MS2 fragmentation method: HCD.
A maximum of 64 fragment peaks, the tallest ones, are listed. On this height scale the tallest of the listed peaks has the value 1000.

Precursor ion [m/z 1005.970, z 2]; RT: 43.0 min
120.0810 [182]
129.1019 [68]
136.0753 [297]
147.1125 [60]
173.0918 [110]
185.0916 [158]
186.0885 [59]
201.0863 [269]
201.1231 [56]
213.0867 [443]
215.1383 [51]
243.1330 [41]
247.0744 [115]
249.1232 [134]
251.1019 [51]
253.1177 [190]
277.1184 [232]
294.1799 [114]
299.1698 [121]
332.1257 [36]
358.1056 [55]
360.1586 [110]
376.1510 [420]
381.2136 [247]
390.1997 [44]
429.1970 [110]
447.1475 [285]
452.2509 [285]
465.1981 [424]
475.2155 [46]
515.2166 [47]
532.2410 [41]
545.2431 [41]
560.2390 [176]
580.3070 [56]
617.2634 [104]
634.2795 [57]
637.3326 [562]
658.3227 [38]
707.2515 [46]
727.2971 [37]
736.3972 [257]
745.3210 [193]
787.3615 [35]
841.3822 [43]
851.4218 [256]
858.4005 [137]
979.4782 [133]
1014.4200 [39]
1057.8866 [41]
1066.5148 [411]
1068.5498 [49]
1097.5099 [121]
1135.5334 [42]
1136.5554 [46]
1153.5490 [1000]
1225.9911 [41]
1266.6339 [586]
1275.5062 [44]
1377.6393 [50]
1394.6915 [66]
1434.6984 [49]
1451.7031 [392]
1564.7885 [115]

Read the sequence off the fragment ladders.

For the precursor at m/z 1005.970 in charge state 2+, the neutral mass is 2009.925 Da.

Take water plus a proton (19.018) as the start and read the y series from the C-terminus:
y1 147.1125: +128.0947 = K
y2 294.1799: +147.0674 = F
y3 381.2136: +87.0337 = S
y4 452.2509: +71.0373 = A
y5 580.3070: +128.0561 = Q
y6 637.3326: +57.0256 = G
y7 736.3972: +99.0646 = V
y8 851.4218: +115.0246 = D
y9 979.4782: +128.0564 = Q
y10 1066.5148: +87.0366 = S
y11 1153.5490: +87.0342 = S
y12 1266.6339: +113.0849 = L/I
y13 1394.6915: +128.0576 = Q
y14 1451.7031: +57.0116 = G
y15 1564.7885: +113.0854 = L/I
Delta mass, final y ion to intact peptide (MH+): 446.14 = a gap, left open

b series from the N-terminal end, starting value H+ (1.007):
b2 201.0863: +200.0790 = possibly A + E
b3 332.1257: +131.0394 = M
b4 447.1475: +115.0218 = D
b5 560.2390: +113.0915 = L/I
b6 617.2634: +57.0244 = G
b7 745.3210: +128.0576 = Q
b8 858.4005: +113.0795 = L/I

Combined: [200.0790 Da]MDLGQLSSQDVGQASFK. These steps give only the mass of each gap. Each L may be isoleucine.

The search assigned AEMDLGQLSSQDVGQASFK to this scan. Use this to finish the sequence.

The gap of 200.0790 is AE, calculated 200.080.
The peptide's calculated mass is 2009.936 Da.

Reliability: firm
Ion assignments: 1153.5490 y11 | 1266.6339 y12 | 637.3326 y6 | 1066.5148 y10 | 1451.7031 y14 | 452.2509 y4 | 447.1475 b4 | 201.0863 b2 | 736.3972 y7 | 851.4218 y8 | 381.2136 y3 | 745.3210 b7 | 120.0810 immonium F | 560.2390 b5 | 858.4005 b8 | 979.4782 y9 | 299.1698 int. LGQ | 1564.7885 y15 | 247.0744 int. MD | 294.1799 y2 | 173.0918 a2 | 360.1586 int. MDL | 617.2634 b6 | 129.1019 y1-H2O | 1394.6915 y13 | 147.1125 y1 | 186.0885 int. GQ | 201.1231 int. LS | 580.3070 y5 | 1377.6393 y13-NH3 | 1434.6984 y14-NH3 | 841.3822 b8-NH3 | 1135.5334 y11-H2O | 532.2410 a5 | 727.2971 b7-H2O | 332.1257 b3